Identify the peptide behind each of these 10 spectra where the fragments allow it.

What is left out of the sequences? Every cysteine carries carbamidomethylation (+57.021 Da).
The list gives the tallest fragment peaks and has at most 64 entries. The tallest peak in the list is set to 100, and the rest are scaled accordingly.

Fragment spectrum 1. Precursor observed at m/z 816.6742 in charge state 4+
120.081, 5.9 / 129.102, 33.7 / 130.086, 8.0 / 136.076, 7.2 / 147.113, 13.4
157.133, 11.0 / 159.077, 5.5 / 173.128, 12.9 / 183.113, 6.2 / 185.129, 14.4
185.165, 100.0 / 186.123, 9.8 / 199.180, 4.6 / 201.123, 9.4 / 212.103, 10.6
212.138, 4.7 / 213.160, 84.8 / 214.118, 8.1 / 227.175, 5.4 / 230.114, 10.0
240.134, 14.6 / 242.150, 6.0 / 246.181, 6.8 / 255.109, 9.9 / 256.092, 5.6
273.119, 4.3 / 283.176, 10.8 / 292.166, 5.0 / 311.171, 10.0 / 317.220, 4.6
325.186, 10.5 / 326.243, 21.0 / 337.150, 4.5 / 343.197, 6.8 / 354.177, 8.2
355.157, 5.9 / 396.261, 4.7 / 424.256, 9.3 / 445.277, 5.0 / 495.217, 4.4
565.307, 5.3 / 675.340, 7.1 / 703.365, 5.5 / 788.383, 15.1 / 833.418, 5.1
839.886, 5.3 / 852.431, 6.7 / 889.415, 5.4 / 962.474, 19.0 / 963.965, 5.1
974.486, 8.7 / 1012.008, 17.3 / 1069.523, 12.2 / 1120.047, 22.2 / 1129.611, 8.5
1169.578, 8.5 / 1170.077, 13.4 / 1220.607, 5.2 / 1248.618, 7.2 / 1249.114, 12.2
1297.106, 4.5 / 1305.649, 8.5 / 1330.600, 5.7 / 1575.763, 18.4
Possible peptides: {"VILAGTVNGTVTDVGYKPELFDRDEEQAVK": "99%"}
Theoretical neutral mass: 3262.6721 Da
Explained intensity: 81%
Species: Neurospora crassa
Observed mass: 3262.668 Da
Order not fixed by the main ion series: V1-I2, A4-V7, G9-T10, G15-Y16, P18-E19, L20-D22, R23-D24
Peak labels:
immonium F: 120.081
y1-18: 129.102
y1-17: 130.086
immonium Y: 136.076
y1: 147.113
int. LA-28: 157.133
int. GT: 159.077
int. TV-28: 173.128
int. TV-18: 183.113
int. LA: 185.129
a2: 185.165
int. VN-28: 186.123
int. IL-28: 199.180
int. TV: 201.123
int. AGT-18: 212.103
b2: 213.160
int. VN: 214.118
int. IL: 227.175
int. AGT: 230.114
int. LAG: 242.150
y2: 246.181
int. NGT-18: 255.109
int. NGT: 273.119
int. YK: 292.166
y3: 317.220
b3: 326.243
int. LAGT: 343.197
y4: 445.277
y11^2: 675.340
y6: 703.365
y13^2: 788.383
y14^2: 852.431
y16^2: 962.474
y8: 974.486
y17^2: 1012.008
y18^2: 1069.523
y19^2: 1120.047
y20^2: 1169.578
y20^2+i: 1170.077
y22^2: 1248.618
y22^2+i: 1249.114
y23^2: 1305.649
y13: 1575.763

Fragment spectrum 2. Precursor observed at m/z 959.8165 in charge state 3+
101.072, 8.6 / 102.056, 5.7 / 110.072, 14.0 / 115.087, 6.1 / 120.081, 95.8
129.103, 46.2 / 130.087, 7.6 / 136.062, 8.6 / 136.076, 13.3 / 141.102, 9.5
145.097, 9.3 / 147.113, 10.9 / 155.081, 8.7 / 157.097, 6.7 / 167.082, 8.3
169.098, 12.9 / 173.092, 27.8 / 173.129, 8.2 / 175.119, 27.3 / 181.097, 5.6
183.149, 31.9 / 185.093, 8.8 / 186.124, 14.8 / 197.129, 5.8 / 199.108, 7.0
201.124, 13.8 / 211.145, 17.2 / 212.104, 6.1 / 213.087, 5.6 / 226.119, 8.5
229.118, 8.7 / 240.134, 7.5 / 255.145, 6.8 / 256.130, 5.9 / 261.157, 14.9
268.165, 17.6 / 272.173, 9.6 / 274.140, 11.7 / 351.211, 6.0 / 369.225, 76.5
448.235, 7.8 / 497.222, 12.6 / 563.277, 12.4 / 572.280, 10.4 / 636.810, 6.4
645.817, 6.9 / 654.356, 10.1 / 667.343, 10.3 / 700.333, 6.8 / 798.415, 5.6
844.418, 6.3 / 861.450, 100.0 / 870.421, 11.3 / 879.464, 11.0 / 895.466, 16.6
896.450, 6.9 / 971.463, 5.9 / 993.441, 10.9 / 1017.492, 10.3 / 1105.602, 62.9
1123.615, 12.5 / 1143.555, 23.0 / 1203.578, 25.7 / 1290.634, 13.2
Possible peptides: {"TATPIKGEETDFLATVPLPSSSVS[Phospho]PPR": "40%", "TATPIKGEETDFLATVPLPSSS[Phospho]VSPPR": "20%", "TATPIKGEETDFLATVPLPS[Phospho]SSVSPPR": "15%", "TATPIKGEETDFLATVPLPSS[Phospho]SVSPPR": "15%"}
Species: Neurospora crassa
Observed mass: 2876.428 Da
Peak labels under the best match:
immonium E: 102.056
immonium F: 120.081
a2: 145.097
b2-18: 155.081
int. PS-28: 157.097
int. PS-18: 167.082
b2: 173.092
int. TV-28: 173.129
y1: 175.119
int. TP-18: 181.097
int. PI-28: 183.149
int. PS: 185.093
int. KG: 186.124
int. VP: 197.129
int. TP: 199.108
int. TV: 201.124
int. PI: 211.145
y2-17: 255.145
b3-18: 256.130
y2: 272.173
b3: 274.140
y3: 369.225
y9-98^2: 448.235
y9^2: 497.222
b11-18^2: 563.277
b11^2: 572.280
b12-18^2: 636.810
b12^2: 645.817
y8-98: 798.415
y9-98: 895.466
y9: 993.441
y11-98: 1105.602
b11: 1143.555
y11: 1203.578
b12: 1290.634

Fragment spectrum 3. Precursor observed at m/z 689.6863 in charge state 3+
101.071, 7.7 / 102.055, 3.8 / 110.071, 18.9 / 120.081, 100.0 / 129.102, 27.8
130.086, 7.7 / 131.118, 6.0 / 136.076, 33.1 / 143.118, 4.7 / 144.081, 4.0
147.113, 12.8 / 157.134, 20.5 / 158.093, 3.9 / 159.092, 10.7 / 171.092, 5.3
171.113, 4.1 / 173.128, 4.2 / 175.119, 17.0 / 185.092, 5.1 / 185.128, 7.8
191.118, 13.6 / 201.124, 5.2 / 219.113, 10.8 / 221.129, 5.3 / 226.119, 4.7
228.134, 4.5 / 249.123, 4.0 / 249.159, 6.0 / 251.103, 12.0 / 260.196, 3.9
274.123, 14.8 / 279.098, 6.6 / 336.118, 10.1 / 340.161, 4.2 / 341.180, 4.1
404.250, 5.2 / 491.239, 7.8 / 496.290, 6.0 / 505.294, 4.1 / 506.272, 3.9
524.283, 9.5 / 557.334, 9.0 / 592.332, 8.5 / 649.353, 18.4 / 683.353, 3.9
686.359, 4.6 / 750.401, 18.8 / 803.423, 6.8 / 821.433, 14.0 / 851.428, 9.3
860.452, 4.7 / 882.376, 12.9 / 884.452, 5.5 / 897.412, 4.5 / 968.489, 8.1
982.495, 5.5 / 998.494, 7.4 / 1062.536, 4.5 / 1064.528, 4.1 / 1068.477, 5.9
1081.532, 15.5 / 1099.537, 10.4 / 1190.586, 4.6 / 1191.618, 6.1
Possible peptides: {"ALTTHPTEFTFATGSTGSIK": "99%"}
Theoretical neutral mass: 2066.0320 Da
Explained intensity: 62%
Species: Neurospora crassa
Observed mass: 2066.037 Da
Order not fixed by the main ion series: A1-L2, T3-H5, P6-E8, G17-S18
Peak labels:
immonium E: 102.055
immonium H: 110.071
immonium F: 120.081
y1-18: 129.102
y1-17: 130.086
y1: 147.113
a2: 157.134
int. SI-28: 173.128
b2: 185.128
int. FA-28: 191.118
int. SI: 201.124
int. FA: 219.113
int. FT-28: 221.129
int. FT: 249.123
y2: 260.196
int. TTH: 340.161
y4: 404.250
a5: 496.290
y5: 505.294
b5-18: 506.272
b5: 524.283
y6: 592.332
y7: 649.353
y8: 750.401
y9-18: 803.423
y9: 821.433
b8: 851.428
y10: 968.489
b9: 998.494
b10-18: 1081.532
b10: 1099.537

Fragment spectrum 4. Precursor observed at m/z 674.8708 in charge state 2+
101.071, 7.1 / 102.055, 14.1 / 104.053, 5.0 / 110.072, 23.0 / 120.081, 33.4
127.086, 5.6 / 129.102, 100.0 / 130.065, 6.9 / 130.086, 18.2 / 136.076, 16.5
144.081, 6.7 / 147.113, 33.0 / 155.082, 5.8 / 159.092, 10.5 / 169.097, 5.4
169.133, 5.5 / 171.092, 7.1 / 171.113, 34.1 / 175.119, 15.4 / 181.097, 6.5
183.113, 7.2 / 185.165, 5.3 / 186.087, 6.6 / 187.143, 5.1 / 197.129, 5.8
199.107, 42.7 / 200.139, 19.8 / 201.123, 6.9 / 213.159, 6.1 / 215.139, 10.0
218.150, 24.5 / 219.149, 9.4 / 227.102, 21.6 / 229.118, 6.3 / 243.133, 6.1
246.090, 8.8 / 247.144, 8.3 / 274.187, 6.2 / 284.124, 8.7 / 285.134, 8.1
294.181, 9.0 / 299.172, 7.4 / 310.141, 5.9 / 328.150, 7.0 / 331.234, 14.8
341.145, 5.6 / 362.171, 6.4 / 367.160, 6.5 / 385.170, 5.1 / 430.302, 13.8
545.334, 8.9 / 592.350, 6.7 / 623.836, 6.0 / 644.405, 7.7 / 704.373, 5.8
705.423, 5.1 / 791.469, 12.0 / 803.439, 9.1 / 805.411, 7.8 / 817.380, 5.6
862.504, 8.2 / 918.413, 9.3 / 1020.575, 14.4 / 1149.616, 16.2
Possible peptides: {"AKTDEVLGQLFK": "90%"}
Theoretical neutral mass: 1347.7398 Da
Explained intensity: 34%
Species: Neurospora crassa
Observed mass: 1347.727 Da
Order not fixed by the main ion series: A1-K2, T3-V6, G8-L10
Peak labels:
immonium Q: 101.071
immonium E: 102.055
immonium F: 120.081
y1-18: 129.102
y1-17: 130.086
y1: 147.113
b2-17: 183.113
b2: 200.139
y2: 294.181
y5: 592.350
y6: 705.423
y10: 1149.616

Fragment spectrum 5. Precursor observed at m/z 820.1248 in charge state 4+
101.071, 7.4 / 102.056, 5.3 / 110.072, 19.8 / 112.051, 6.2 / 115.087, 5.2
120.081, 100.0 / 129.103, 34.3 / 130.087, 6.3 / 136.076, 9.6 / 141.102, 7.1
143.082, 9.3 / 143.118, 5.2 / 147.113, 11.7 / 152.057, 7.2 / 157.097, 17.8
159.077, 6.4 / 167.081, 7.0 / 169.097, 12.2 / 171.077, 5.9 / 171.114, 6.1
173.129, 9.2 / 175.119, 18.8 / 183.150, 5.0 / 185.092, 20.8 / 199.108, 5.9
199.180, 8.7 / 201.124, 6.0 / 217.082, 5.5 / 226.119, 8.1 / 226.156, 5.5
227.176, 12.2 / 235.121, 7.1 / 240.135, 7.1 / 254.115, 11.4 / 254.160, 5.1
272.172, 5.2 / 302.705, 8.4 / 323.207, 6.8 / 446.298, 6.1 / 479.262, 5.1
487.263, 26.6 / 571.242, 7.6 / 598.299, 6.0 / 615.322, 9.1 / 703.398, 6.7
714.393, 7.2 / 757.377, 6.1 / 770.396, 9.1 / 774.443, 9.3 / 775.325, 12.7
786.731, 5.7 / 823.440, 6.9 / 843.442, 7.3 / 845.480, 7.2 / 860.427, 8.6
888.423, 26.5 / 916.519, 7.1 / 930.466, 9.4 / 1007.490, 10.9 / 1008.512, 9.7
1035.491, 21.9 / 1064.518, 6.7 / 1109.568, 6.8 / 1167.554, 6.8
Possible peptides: {"RPDSDFGLFPPKSS[Phospho]PHAESSQSEVQPSQR": "65%", "RPDSDFGLFPPKS[Phospho]SPHAESSQSEVQPSQR": "15%"}
Species: Neurospora crassa
Observed mass: 3276.470 Da
Peak labels under the best match:
immonium Q: 101.071
immonium E: 102.056
immonium H: 110.072
immonium F: 120.081
int. GL-28: 143.118
int. PS-28: 157.097
int. PS-18: 167.081
int. GL: 171.114
y1: 175.119
int. PS: 185.092
int. ES: 217.082
int. QP: 226.119
int. PK: 226.156
int. PH: 235.121
b2: 254.160
int. PPK: 323.207
y4: 487.263
b5: 571.242
y5-17: 598.299
y5: 615.322
y6: 714.393
b14-98^2: 757.377
a8: 860.427
b8: 888.423
y8: 930.466
a9: 1007.490
b9: 1035.491

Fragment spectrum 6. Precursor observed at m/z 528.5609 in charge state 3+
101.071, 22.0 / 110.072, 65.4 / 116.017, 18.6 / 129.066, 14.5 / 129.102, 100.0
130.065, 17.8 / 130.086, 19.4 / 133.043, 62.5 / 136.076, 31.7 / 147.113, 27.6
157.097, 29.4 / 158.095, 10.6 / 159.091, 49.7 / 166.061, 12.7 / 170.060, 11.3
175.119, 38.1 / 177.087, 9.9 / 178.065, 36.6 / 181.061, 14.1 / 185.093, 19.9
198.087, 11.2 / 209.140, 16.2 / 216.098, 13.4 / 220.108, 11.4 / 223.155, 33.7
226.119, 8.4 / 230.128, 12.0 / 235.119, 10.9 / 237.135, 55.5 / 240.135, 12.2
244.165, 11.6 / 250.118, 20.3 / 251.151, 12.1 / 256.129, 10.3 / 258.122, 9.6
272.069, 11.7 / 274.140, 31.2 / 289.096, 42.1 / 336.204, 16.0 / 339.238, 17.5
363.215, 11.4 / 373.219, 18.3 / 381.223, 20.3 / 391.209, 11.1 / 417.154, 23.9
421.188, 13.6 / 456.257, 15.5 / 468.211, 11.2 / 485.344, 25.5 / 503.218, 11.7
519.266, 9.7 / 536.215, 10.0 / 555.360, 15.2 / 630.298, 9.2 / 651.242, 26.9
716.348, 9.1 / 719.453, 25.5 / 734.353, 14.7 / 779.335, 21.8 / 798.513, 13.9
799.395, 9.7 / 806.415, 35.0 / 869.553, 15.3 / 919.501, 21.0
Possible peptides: {"CQQPGHVQSQCPSA": "90%"}
Theoretical neutral mass: 1582.6617 Da
Explained intensity: 23%
Species: Neurospora crassa
Observed mass: 1582.661 Da
Order not fixed by the main ion series: C1-Q2, P4-Q8, S9-C11, S13-A14
Peak labels:
immonium Q: 101.071
immonium H: 110.072
a1: 133.043
y2: 177.087
y3-18: 256.129
b2-17: 272.069
y3: 274.140
b2: 289.096
int. PGHV: 391.209
b3: 417.154
b8^2: 468.211
b9-17^2: 503.218
int. PGHVQ: 519.266

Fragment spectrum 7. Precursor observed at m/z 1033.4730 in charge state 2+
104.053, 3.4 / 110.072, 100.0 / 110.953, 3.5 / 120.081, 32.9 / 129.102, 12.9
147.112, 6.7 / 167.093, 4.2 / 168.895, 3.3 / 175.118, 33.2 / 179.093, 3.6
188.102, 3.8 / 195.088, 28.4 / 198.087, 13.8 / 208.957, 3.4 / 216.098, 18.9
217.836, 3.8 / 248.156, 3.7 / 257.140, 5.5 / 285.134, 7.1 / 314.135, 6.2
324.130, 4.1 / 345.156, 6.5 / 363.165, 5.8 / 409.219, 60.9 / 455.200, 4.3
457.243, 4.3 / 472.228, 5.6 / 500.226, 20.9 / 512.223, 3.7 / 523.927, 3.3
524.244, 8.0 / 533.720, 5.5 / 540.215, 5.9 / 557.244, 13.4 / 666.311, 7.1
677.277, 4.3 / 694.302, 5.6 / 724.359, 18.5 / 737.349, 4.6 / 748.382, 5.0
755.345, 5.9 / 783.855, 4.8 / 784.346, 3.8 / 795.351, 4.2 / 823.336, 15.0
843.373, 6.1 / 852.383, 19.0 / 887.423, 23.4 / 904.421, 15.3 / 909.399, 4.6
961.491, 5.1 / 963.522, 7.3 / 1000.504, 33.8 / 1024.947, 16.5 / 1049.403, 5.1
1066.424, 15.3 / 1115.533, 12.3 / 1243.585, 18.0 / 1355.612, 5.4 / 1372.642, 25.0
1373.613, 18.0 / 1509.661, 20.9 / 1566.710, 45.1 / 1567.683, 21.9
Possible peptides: {"NTFHGHEQDIYSLDFSR": "99%"}
Theoretical neutral mass: 2064.9290 Da
Explained intensity: 80%
Species: Neurospora crassa
Observed mass: 2064.931 Da
Order not fixed by the main ion series: N1-T2, S12-L13, F15-S16
Peak labels:
immonium H: 110.072
immonium F: 120.081
int. HG-28: 167.093
y1: 175.118
a2: 188.102
int. HG: 195.088
b2-18: 198.087
b2: 216.098
int. FH-28: 257.140
int. FH: 285.134
int. GHE: 324.130
b3-18: 345.156
b3: 363.165
y3: 409.219
a4: 472.228
b4: 500.226
y4: 524.244
b9^2: 533.720
b5-17: 540.215
b5: 557.244
a6: 666.311
b6-17: 677.277
b6: 694.302
y6: 724.359
y12^2: 755.345
y13^2: 783.855
a7: 795.351
b7: 823.336
y14-18^2: 843.373
y14^2: 852.383
y7: 887.423
y8: 1000.504
parent-17^2: 1024.947
b9-17: 1049.403
b9: 1066.424
y9: 1115.533
y10: 1243.585
y11-17: 1355.612
y11: 1372.642
y13: 1566.710

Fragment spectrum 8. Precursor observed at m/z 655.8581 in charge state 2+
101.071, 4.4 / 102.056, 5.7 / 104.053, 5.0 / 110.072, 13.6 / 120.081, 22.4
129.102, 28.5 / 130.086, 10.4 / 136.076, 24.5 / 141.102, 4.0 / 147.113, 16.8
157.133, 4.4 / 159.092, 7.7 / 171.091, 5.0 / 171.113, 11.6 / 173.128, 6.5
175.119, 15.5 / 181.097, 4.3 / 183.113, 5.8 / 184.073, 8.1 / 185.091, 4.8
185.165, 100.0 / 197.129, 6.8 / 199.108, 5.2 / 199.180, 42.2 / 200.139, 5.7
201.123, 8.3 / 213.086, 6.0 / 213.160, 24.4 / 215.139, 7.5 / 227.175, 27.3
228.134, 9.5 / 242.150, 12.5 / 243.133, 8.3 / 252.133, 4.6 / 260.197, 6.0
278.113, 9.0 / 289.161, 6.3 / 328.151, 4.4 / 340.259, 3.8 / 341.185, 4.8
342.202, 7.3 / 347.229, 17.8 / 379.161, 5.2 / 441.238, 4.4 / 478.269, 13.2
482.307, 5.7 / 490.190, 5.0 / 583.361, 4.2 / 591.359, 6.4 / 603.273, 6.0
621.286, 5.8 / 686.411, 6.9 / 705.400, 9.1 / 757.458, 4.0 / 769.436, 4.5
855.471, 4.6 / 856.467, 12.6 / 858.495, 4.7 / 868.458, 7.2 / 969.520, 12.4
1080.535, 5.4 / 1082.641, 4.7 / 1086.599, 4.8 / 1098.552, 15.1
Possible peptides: {"VIETYNLMSLK": "99%"}
Theoretical neutral mass: 1309.6952 Da
Explained intensity: 55%
Species: Neurospora crassa
Observed mass: 1309.702 Da
Order not fixed by the main ion series: V1-I2
Peak labels:
immonium E: 102.056
immonium M: 104.053
y1-18: 129.102
y1-17: 130.086
immonium Y: 136.076
y1: 147.113
int. SL-28: 173.128
int. SL-18: 183.113
a2: 185.165
int. NL-28: 200.139
int. SL: 201.123
b2: 213.160
int. IE-28: 215.139
int. NL: 228.134
int. IE: 243.133
y2: 260.197
int. YN: 278.113
b3: 342.202
y3: 347.229
int. TYN: 379.161
y4: 478.269
y5: 591.359
y6: 705.400
y7: 868.458
y8: 969.520
y9-18: 1080.535
y9: 1098.552

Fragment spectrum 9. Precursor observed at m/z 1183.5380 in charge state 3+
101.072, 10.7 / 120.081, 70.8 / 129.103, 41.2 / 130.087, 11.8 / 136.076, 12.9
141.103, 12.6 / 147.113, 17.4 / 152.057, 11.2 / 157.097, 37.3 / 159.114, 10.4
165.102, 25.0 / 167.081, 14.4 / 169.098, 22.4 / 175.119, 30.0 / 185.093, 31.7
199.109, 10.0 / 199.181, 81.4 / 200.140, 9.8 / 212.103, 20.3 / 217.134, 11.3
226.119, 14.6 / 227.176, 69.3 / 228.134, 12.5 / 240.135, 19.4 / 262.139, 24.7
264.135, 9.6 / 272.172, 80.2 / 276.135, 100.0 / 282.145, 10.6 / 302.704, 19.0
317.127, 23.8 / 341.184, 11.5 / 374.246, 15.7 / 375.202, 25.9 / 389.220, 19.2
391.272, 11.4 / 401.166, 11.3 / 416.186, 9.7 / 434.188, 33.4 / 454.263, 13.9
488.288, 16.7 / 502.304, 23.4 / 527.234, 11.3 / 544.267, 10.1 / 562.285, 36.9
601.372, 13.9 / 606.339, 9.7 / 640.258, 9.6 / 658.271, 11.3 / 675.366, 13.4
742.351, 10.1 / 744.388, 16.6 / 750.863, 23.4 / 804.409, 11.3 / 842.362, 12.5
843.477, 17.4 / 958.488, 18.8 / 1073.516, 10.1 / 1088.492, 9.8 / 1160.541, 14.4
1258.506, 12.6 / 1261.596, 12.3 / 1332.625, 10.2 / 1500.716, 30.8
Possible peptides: {"LIFQVCGVSSPSPSSESSTPAATSDDVS[Phospho]IKGDDK": "99%"}
Theoretical neutral mass: 3547.5913 Da
Explained intensity: 74%
Species: Neurospora crassa
Observed mass: 3547.592 Da
Order not fixed by the main ion series: C6-T23, S24-V27, G31-D32
Peak labels:
immonium Q: 101.072
immonium F: 120.081
y1-18: 129.103
y1-17: 130.087
int. PA-28: 141.103
y1: 147.113
int. GV: 157.097
int. SP-18: 167.081
int. PA: 169.098
int. SP: 185.093
int. TP: 199.109
a2: 199.181
int. QV-28: 200.140
b2: 227.176
int. QV: 228.134
int. PAA: 240.135
y2: 262.139
int. PSP-18: 264.135
int. FQ: 276.135
int. PSP: 282.145
int. VCG: 317.127
int. TPAA: 341.184
b3: 374.246
int. FQV: 375.202
int. IFQ: 389.220
int. PSSE: 401.166
y4: 434.188
int. IFQV: 488.288
b4: 502.304
y5-18: 544.267
y5: 562.285
b5: 601.372
y6: 675.366
y15-98^2: 750.863
y7: 842.362
y9-98: 958.488
y10-98: 1073.516
y22-98^2: 1088.492
y11-98: 1160.541
y11: 1258.506
y12-98: 1261.596
y13-98: 1332.625
y15-98: 1500.716

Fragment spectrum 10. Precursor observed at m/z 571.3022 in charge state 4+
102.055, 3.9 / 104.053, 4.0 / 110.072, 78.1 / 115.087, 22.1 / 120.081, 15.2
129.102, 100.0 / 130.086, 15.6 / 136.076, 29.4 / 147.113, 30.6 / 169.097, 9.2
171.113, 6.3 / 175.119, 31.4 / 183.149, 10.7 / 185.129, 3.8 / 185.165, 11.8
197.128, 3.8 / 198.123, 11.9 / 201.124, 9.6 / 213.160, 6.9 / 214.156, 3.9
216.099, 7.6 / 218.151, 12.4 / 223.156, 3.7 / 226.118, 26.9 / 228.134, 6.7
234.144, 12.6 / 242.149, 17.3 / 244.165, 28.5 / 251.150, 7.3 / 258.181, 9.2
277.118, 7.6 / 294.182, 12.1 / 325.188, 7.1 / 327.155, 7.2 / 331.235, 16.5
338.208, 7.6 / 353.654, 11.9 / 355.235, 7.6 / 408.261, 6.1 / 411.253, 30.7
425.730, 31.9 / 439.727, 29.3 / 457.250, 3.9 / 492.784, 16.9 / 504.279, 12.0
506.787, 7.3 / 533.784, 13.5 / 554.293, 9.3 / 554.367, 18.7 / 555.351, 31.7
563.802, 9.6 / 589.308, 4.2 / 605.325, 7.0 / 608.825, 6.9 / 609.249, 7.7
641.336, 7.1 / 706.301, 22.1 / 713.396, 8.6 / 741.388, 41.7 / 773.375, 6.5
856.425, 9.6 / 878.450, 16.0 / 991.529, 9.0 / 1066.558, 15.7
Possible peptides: {"LADRDVAHLPQPINTHAGAASK": "90%"}
Theoretical neutral mass: 2281.1927 Da
Explained intensity: 42%
Species: Neurospora crassa
Observed mass: 2281.180 Da
Order not fixed by the main ion series: L1-A2, D3-A7, P10-Q11, P12-I13, N14-T15, A17-A20
Peak labels:
immonium H: 110.072
y1-18: 129.102
y1-17: 130.086
y1: 147.113
b2: 185.129
y2: 234.144
int. PIN: 325.188
b8^2: 439.727
y6: 504.279
y11^2: 533.784
y12-17^2: 589.308
b11^2: 608.825
y7: 641.336
a7: 713.396
b7: 741.388
y9: 856.425
b8: 878.450
b9: 991.529
y11: 1066.558

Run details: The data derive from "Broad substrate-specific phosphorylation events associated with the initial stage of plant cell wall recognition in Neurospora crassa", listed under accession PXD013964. The specimen is from Neurospora crassa. Proteolysis: trypsin. Which instrument? Q Exactive.